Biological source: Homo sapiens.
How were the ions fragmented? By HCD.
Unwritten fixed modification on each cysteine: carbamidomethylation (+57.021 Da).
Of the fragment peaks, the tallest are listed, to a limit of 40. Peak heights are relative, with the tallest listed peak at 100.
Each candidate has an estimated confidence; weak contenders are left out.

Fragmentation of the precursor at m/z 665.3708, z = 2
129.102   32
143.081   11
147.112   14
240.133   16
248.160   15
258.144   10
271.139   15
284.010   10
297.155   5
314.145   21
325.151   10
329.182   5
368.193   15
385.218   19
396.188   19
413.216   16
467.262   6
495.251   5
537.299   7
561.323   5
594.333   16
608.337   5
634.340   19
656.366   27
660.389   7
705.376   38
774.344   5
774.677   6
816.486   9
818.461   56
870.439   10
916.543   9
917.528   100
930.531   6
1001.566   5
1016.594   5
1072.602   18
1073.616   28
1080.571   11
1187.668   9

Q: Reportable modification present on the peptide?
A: Yes. Modification entry: deamidation on Q13.

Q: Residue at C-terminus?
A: It is glutamine (Q).

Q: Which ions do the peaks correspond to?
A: {"634.340": "y5", "705.376": "y6", "818.461": "y7", "917.528": "y8", "1016.594": "y9", "1073.616": "y10", "1187.668": "y11", "594.333": "y11²⁺", "143.081": "b2", "314.145": "b4", "413.216": "b5", "258.144": "y2-H2O", "396.188": "b5-NH3", "495.251": "b6-NH3", "608.337": "b7-NH3", "385.218": "a5", "656.366": "precursor-H2O²⁺", "271.139": "internal-NGV"}

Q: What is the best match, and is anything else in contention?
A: AANGVVLATEKKQ[Deamidated] - almost certain

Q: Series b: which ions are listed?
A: b2, b4 and b5.

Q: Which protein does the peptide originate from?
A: Proteasome subunit alpha type-2 (PSMA2, P25787), residues 40 to 52.

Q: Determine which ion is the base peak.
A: At m/z 917.528: y8, corresponding to the last 8 residues (VLATEKKQ), charge 1+.

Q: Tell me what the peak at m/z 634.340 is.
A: m/z 634.340, ion y5, the last 5 residues (TEKKQ), charge 1+.